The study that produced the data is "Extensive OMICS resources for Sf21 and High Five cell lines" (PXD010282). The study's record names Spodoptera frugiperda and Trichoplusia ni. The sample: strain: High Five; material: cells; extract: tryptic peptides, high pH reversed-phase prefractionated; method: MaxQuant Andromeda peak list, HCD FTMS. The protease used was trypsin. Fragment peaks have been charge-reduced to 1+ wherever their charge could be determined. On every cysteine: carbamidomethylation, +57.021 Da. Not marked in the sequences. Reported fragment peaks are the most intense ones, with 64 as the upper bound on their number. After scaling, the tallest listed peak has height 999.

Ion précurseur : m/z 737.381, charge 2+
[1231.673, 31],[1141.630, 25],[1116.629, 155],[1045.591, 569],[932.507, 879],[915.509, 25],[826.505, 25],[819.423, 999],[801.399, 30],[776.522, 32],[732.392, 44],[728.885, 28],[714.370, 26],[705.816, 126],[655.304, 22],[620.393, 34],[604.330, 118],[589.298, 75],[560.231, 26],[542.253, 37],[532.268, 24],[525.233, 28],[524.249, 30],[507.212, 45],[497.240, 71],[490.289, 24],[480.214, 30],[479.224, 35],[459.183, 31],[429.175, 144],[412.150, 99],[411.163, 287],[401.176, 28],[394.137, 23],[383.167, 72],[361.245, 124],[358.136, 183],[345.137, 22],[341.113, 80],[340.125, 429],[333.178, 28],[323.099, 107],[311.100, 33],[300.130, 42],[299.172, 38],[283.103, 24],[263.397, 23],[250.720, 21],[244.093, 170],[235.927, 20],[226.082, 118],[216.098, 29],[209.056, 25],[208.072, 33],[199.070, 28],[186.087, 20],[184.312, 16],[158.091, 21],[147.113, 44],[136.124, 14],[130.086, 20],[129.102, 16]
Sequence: ENNALISQNETLK, 0.99
Mods: none; Chemical formula: C61H104N18O24; Share of listed intensity explained: 80%; Cleavages seen: 10 of 12; Protein's organism: Trichoplusia ni; Observed mass: 1472.747 Da; Order taken from the database: E1-N2, T11-L12
Assignments:
* 147.113 = y(1)
* 361.245 = y(3)
* 490.289 = y(4)
* 604.330 = y(5)
* 732.392 = y(6)
* 819.423 = y(7)
* 932.507 = y(8)
* 1045.591 = y(9)
* 1116.629 = y(10)
* 244.093 = b(2)
* 358.136 = b(3)
* 429.175 = b(4)
* 542.253 = b(5)
* 129.102 = y(1)-H2O
* 130.086 = y(1)-NH3
* 226.082 = b(2)-H2O
* 340.125 = b(3)-H2O
* 341.113 = b(3)-NH3
* 411.163 = b(4)-H2O
* 412.150 = b(4)-NH3
* 524.249 = b(5)-H2O
* 525.233 = b(5)-NH3
* 216.098 = a(2)
* 401.176 = a(4)
* 158.091 = int NA-CO
* 186.087 = int NA
* 299.172 = int NAL
* 300.130 = int NNA
* 459.183 = int SQNE